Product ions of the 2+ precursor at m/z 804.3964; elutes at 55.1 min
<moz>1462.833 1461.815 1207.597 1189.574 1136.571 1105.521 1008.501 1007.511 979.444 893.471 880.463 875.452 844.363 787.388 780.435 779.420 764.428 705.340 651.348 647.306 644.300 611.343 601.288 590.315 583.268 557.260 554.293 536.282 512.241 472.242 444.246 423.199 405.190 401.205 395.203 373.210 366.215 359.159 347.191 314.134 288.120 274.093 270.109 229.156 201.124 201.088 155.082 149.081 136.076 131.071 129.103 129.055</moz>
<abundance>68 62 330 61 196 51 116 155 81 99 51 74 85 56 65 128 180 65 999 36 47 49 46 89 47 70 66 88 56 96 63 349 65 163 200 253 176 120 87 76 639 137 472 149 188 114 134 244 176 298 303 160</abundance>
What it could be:
#1 ATDIAENELPSTHPI (firm, 99%)
Modified residues: none
Molecular formula: C69H110N18O26
Theoretical neutral mass: 1606.7839 Da
Bond coverage: 10 of 14
Protein: 14-3-3 protein I (14-3-3I, C0H4V6)
Species: Plasmodium falciparum
Neutral mass: 1606.778 Da
Stretches of unproven order: A1-D3, S11-T12, P14-I15
Identified fragments: 155.082 [b_2-H2O], 201.088 [int AE], 229.156 [y_2], 270.109 [b_3-H2O], 288.120 [b_3], 366.215 [y_3], 373.210 [a_4], 401.205 [b_4], 423.199 [int PSTH], 444.246 [a_5], 472.242 [b_5], 536.282 [y_5-H2O], 554.293 [y_5], 583.268 [b_6-H2O], 601.288 [b_6], 651.348 [y_6], 764.428 [y_7], 844.363 [b_8], 875.452 [y_8-H2O], 893.471 [y_8], 1007.511 [y_9], 1136.571 [y_10], 1189.574 [y_11-H2O], 1207.597 [y_11]

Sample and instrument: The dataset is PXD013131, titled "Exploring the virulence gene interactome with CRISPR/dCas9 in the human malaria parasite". Organism: Plasmodium falciparum 3D7. Recorded for this sample: strain: 3D7. Cleavage enzyme: trypsin. For these measurements the instrument was Q Exactive HF-X and fragmentation was done by HCD.